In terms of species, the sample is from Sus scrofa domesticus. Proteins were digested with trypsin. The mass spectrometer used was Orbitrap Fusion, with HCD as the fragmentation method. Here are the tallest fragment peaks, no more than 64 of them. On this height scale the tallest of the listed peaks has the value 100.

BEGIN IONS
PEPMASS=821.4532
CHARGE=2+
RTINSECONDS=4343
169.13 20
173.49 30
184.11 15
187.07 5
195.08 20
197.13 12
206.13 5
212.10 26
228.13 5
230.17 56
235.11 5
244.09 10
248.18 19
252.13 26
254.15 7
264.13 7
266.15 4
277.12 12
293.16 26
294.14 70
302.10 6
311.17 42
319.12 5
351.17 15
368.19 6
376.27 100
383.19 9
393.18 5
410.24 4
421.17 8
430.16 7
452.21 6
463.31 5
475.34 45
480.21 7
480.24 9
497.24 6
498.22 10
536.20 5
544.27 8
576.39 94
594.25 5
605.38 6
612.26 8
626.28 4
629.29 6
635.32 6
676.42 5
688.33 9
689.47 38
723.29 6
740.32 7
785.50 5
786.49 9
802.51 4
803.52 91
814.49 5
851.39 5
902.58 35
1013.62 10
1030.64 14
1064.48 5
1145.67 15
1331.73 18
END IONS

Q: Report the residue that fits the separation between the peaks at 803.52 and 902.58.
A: With a residue mass of 99.07, valine (V) matches the gap of 99.06.

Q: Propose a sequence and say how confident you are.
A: NPVGEDQVNLTVK[+229.1629]
Assignment confidence: secure, 99%

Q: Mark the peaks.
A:
ion	m/z
y1	376.27
y2	475.34
y3	576.39
y4	689.47
y5	803.52
y6	902.58
y7	1030.64
y8	1145.67
y10	1331.73
b2	212.10
b3	311.17
b4	368.19
b5	497.24
b6	612.26
b7	740.32
y5-H2O	785.50
y5-NH3	786.49
y7-NH3	1013.62
b2-NH3	195.08
b3-H2O	293.16
b3-NH3	294.14
b4-NH3	351.17
b5-NH3	480.21
b6-H2O	594.25
b7-NH3	723.29
a2	184.11
PV-CO internal	169.13
GE internal	187.07
PV internal	197.13
QV internal	228.13
DQ internal	244.09
PVG internal	254.15
GED internal	302.10
PVGE internal	383.19
GEDQ internal	430.16
PVGED internal	498.22
PVGEDQ internal	626.28
cleaved tag	230.17

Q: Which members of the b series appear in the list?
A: b2, b3, b4, b5, b6 and b7.

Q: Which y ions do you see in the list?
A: y1, y2, y3, y4, y5, y6, y7, y8 and y10.